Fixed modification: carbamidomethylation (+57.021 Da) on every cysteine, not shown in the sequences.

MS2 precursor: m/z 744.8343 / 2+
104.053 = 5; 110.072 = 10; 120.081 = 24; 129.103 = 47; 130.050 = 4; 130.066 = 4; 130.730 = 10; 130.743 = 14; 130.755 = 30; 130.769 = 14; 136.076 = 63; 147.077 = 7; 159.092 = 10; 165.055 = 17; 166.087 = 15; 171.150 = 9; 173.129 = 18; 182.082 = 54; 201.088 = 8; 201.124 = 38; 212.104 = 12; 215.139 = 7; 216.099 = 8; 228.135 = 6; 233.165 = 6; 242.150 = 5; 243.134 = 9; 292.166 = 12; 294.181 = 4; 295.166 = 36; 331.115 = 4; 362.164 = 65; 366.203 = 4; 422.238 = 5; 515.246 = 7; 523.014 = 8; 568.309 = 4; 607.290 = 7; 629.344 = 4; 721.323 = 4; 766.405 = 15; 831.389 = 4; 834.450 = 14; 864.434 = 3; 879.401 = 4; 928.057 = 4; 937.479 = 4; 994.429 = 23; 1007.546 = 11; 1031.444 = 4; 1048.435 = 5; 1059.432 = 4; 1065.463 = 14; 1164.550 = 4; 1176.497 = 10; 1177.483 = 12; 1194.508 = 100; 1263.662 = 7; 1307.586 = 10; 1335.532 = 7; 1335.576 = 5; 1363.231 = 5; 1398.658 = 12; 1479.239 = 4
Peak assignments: y(1) at 182.082, y(2) at 295.166, b(2) at 292.166, b(4) at 607.290, b(7) at 879.401, b(8) at 994.429, b(9) at 1065.463, b(10) at 1194.508, b(11) at 1307.586, b(9)-NH3 at 1048.435, b(10)-H2O at 1176.497, b(10)-NH3 at 1177.483, int(AE) at 201.088, int(EL-CO) at 215.139, int(NT) at 216.099, int(EL) at 243.134, imm Y at 136.076, imm W at 159.092
Possible sequences:
#1 YKWENTGDAELY - 98%
Elemental formula: C68H93N15O23
Bonds covered: 7 of 11
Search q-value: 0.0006
Source protein: CD2 antigen cytoplasmic tail-binding protein 2 (CD2BP2, O95400)
Residues: 285-296
Protein's organism: Homo sapiens
Observed mass: 1487.654 Da

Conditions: The sample was taken from Homo sapiens. Peptides analyzed as is, no protease digest. Acquisition was done on Q Exactive HF.